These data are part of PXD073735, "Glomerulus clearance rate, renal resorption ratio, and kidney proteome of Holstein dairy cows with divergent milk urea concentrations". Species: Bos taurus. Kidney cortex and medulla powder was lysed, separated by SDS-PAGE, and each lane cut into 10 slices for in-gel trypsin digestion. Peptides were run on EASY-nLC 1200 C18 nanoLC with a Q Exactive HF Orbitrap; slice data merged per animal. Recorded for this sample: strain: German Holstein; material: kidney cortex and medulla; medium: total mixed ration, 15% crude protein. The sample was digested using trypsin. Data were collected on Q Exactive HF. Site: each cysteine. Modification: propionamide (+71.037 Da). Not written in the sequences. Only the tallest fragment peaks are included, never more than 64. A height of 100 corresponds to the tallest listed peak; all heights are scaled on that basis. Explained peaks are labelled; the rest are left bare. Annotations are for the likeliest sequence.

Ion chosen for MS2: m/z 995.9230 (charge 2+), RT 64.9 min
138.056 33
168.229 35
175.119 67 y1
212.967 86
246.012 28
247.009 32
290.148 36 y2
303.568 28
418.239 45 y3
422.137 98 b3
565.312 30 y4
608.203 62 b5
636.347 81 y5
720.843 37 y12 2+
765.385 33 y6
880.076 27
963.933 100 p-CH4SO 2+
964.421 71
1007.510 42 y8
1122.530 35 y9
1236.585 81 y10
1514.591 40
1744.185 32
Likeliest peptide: (pyro)-QYM(ox)EGFNDELEAFKDR
Confidence: 0.99
Next best: n/a
Formula: C87H123N21O31S; Calculated monoisotopic mass: 1989.8415 Da; Explained intensity: 64%; Backbone bonds with an ion: 12 of 15; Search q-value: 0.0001; From protein: Hsp90 co-chaperone Cdc37 (CDC37, Q5EAC6); Neutral mass: 1989.831 Da; Residues whose order the peaks leave open: Q1-M3, E9-L10